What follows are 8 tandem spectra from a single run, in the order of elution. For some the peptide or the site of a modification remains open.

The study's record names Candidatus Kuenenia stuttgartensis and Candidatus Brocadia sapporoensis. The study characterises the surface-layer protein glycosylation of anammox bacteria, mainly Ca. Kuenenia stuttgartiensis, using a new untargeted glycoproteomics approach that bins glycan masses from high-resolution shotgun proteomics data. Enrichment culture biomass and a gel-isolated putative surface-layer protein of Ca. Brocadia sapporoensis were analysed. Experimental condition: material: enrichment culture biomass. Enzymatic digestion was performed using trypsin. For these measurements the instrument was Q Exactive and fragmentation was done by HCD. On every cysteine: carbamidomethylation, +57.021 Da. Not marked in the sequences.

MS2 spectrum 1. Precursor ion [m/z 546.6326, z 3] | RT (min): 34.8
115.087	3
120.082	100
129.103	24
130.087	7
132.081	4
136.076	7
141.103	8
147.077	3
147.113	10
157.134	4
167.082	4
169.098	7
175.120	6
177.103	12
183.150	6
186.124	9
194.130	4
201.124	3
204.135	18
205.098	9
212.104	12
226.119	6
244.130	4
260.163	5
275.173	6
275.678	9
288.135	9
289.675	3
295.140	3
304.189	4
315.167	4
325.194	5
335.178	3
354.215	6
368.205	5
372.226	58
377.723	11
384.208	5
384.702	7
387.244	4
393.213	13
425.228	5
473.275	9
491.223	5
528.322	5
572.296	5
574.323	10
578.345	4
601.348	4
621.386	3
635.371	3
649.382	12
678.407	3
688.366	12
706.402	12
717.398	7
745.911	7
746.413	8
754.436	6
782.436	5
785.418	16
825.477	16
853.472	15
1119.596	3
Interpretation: FGPNRPIAPNTTPAGK (99%)
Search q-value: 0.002; From protein: Flagellar motor rotation protein MotB (MotB, Q1PZJ0); Measured neutral mass: 1636.876 Da
Annotation:
F immonium	120.08
y1-H2O	129.10
y1-NH3	130.09
internal-AP-CO	141.10
y1	147.11
internal-AP	169.10
a2	177.10
y2-H2O	186.12
y2	204.14
b2	205.10
internal-PN	212.10
internal-PAG	226.12
y3	275.17
b6²⁺	335.18
y4-H2O	354.22
internal-PNR	368.21
y4	372.23
y8-H2O²⁺	384.21
y8-NH3²⁺	384.70
y8²⁺	393.21
internal-GPNR	425.23
y5	473.28
b5	572.30
y6	574.32
internal-PNRPI	578.35
internal-PNRPIA	649.38
y7	688.37
y14²⁺	717.40
y15²⁺	745.91
y15²⁺ M+1	746.41
a7	754.44
b7	782.44
y8	785.42
a8	825.48
b8	853.47

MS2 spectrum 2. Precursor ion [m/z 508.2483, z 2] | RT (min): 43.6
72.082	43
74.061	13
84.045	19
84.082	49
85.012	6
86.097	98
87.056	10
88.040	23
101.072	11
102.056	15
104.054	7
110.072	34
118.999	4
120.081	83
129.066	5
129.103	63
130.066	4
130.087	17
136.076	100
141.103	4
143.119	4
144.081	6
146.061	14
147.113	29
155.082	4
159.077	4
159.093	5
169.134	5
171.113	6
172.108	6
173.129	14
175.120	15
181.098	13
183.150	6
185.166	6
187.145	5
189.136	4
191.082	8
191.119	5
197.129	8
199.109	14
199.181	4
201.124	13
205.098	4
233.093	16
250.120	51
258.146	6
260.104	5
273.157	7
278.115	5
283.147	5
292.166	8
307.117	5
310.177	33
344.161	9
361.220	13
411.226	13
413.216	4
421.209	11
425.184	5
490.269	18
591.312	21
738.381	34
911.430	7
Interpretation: NYFTEATR[Methyl] (70%)
Measured neutral mass: 1014.482 Da
Annotation:
T immonium	74.06
E-H2O immonium	84.05
a1	87.06
E immonium	102.06
F immonium	120.08
Y immonium	136.08
y1-NH3	172.11
y1	189.14
a2	250.12
b2-H2O	260.10
y2-NH3	273.16
b2	278.12
y3	361.22
b3	425.18
y4	490.27
y5	591.31
y6	738.38

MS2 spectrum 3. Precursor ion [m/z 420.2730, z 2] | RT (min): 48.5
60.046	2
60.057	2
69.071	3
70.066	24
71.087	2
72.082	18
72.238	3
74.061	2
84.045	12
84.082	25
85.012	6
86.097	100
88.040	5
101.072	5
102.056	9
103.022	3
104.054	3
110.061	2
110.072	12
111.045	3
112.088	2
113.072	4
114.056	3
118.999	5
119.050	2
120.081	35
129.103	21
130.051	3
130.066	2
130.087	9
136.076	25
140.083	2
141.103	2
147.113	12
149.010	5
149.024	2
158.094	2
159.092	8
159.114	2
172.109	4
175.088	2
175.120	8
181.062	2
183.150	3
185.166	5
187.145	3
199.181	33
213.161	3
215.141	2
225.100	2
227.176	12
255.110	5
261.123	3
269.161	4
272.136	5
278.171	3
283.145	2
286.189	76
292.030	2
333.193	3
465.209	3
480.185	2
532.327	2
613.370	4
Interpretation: unidentified
Measured neutral mass: 838.531 Da

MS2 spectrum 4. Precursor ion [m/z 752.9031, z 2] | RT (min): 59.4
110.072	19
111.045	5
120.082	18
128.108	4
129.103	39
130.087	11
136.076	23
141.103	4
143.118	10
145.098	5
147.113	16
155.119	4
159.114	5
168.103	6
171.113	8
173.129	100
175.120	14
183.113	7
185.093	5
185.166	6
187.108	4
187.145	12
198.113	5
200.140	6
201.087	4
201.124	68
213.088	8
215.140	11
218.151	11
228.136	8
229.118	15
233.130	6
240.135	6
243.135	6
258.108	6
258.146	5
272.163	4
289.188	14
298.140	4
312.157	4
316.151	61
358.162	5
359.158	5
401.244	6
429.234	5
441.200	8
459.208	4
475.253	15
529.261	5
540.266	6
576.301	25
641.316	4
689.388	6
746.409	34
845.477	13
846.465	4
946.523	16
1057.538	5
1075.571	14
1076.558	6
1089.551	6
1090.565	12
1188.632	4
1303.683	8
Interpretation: TVDIETVGITGEAAK via the M+1 peak (99%)
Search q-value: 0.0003; From protein: Putative glucosylglycerate synthase (KsCSTR_46950, Q1PW44); Measured neutral mass: 1503.792 Da (M+1 peak)
Annotation:
y1-H2O	129.10
y1-NH3	130.09
internal-GI-CO	143.12
y1	147.11
internal-GI	171.11
a2	173.13
b2-H2O	183.11
internal-IT-CO	187.15
y2-H2O	200.14
internal-EA	201.09
b2	201.12
internal-IT	215.14
y2	218.15
internal-DI	229.12
internal-TVG-H2O	240.14
internal-IE	243.14
internal-GEA	258.11
internal-TVG	258.15
y3-NH3	272.16
y3	289.19
b3-H2O	298.14
b3	316.15
internal-DIE	358.16
internal-TGEA	359.16
a4	401.24
b4	429.23
internal-DIET	459.21
y5	475.25
b5-H2O	540.27
y6	576.30
b6-H2O	641.32
y7	689.39
y8	746.41
y9	845.48
y10	946.52
y11	1075.57
y13	1303.68

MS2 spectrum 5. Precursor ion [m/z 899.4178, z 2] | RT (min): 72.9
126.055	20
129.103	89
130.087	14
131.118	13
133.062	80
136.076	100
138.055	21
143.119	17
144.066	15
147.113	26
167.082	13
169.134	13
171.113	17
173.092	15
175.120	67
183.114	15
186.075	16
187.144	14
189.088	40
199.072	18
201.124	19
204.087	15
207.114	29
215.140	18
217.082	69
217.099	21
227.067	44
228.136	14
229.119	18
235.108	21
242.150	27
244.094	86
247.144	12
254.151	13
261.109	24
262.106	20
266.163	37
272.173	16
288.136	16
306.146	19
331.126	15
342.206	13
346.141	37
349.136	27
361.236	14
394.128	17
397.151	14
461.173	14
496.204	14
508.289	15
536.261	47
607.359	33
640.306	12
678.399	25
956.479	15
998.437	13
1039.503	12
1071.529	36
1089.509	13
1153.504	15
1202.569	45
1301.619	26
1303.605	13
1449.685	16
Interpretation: HKLEVAYDDMVFSEN via the M+1 peak (99%)
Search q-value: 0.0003; From protein: Uncharacterized protein (KsCSTR_42190, Q1PXG4); Measured neutral mass: 1796.821 Da (M+1 peak)
Annotation:
y1	133.06
Y immonium	136.08
y2-H2O	244.09
y2	262.11
b2	266.16
y3-H2O	331.13
internal-LEV	342.21
y3	349.14
b3-H2O	361.24
internal-YDD	394.13
internal-DDMV	461.17
y4	496.20
b4	508.29
b9²⁺	536.26
b5	607.36
b6	678.40
b8	956.48
b9	1071.53
b10	1202.57
b11	1301.62

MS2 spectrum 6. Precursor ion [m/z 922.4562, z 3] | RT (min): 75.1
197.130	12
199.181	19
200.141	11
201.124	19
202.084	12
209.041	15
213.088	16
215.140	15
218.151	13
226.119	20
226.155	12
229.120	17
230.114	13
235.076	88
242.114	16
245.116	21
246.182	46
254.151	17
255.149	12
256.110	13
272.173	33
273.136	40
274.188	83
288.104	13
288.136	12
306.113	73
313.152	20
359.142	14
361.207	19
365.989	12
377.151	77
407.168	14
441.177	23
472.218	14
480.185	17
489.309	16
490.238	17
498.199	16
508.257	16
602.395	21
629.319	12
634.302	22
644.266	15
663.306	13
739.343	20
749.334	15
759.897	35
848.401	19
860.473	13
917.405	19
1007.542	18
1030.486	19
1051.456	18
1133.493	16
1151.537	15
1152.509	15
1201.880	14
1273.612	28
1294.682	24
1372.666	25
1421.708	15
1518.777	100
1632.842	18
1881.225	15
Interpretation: M[Oxidation]SAAIQGGSGAGELPGAGQTFEEIKDVK via the M+1 peak (90%)
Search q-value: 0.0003; From protein: Formate/nitrite transporter family protein (focA, Q1Q1C7); Measured neutral mass: 2764.347 Da (M+1 peak)
Annotation:
internal-GGS	202.08
internal-PGA	226.12
internal-QT	230.11
b2	235.08
b3-CH4SO	242.11
y2	246.18
b3-H2O	288.10
b3	306.11
b4-CH4SO	313.15
b4-H2O	359.14
y3	361.21
b4	377.15
b5-H2O	472.22
y4	489.31
b5	490.24
y5	602.40
y14²⁺	759.90
y7	860.47
y8	1007.54
b13	1133.49
y13	1421.71
y14	1518.78

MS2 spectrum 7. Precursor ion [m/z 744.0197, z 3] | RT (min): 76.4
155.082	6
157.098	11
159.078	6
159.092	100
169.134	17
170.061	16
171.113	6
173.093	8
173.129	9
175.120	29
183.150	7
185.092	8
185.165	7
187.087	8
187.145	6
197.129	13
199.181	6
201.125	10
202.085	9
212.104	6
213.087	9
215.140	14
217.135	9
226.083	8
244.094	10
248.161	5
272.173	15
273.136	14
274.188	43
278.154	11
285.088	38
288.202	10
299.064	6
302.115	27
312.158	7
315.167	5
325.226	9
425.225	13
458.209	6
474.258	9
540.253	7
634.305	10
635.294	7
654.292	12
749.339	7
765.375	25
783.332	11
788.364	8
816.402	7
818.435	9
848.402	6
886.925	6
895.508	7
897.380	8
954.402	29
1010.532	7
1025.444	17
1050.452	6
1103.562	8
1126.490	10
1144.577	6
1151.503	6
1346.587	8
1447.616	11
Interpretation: GVWDPVKTGYTAGNENDFMK via the M+1 peak (99%)
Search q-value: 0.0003; From protein: Nitrite oxidoreductase subunit A (narG, Q1PZD8); Measured neutral mass: 2229.037 Da (M+1 peak)
Annotation:
b2	157.10
W immonium	159.09
y2	278.15
internal-DPV	312.16
internal-PVK	325.23
y3	425.23
b4	458.21
y4	540.25
y5	654.29
y6	783.33
b15²⁺	788.36
y7	897.38
y8	954.40
y9	1025.44
b10	1103.56
y10	1126.49
y12	1346.59
y13	1447.62

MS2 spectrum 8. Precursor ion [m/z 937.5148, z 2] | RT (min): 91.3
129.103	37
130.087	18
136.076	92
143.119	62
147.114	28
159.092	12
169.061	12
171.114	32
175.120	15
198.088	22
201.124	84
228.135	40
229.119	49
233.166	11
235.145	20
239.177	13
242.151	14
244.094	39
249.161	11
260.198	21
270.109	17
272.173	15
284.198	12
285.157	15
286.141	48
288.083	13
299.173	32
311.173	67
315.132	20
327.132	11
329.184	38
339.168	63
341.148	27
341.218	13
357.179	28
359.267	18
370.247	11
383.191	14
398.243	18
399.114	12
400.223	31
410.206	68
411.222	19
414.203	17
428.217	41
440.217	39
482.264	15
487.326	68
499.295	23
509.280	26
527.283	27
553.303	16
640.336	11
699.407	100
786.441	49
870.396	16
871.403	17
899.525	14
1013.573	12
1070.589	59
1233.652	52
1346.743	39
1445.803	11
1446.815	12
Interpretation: EGGIAVLYGNLSPDGAVIK via the M+1 peak (99%)
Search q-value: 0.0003; From protein: Dihydroxy-acid dehydratase (IlvD, Q1Q7H4); Measured neutral mass: 1873.015 Da (M+1 peak)
Annotation:
y1-H2O	129.10
y1-NH3	130.09
Y immonium	136.08
internal-GI-CO	143.12
y1	147.11
b2-H2O	169.06
internal-GI	171.11
internal-LS	201.12
internal-NL	228.14
internal-GIA	242.15
b3	244.09
y2	260.20
internal-PDG	270.11
internal-IAV	284.20
internal-GNL	285.16
internal-GGIA	299.17
a4	329.18
b4-H2O	339.17
internal-PDGA	341.15
internal-GIAV	341.22
b4	357.18
y3	359.27
a5	400.22
b5-H2O	410.21
b5	428.22
internal-PDGAV	440.22
y5	487.33
b6-H2O	509.28
b6	527.28
internal-PDGAVI	553.30
y7	699.41
y8	786.44
y9	899.53
y10	1013.57
y11	1070.59
y12	1233.65
y13	1346.74
y14	1445.80
y14 M+1	1446.82